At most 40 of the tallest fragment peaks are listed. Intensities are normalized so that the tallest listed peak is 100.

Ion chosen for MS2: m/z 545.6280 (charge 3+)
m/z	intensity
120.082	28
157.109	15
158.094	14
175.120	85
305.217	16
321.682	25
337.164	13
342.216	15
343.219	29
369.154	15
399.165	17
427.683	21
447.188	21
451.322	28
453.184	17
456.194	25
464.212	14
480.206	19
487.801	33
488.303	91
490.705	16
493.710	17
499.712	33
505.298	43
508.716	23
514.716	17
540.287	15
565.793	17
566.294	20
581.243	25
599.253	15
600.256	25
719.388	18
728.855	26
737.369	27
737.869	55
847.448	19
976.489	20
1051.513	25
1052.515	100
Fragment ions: y1 175.120, y8++ 565.793, b2 505.298, b3++ 321.682, y1-H2O 157.109, y1-NH3 158.094, y5-NH3 719.388, y6-NH3 847.448, y7-NH3 976.489, cleaved tag 305.217, y8++ 13C 566.294
Match: (+304.21)-AEHEQEYIRR
ID confidence: high
Modified residues: a TMTpro tag on the N-terminus | Theoretical neutral mass: 1633.8497 Da | Explained intensity: 27% | Taxon: Mus musculus | Precursor neutral mass: 1633.862 Da | Stretches of unproven order: A1-E2, E4-R9

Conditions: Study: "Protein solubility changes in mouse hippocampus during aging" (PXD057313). Species sampled: Mus musculus. Sample details: run type: fraction series; material: hippocampus; fraction: 14. Cleaved with trypsin. Fragmentation: HCD; instrument: Orbitrap Exploris 480.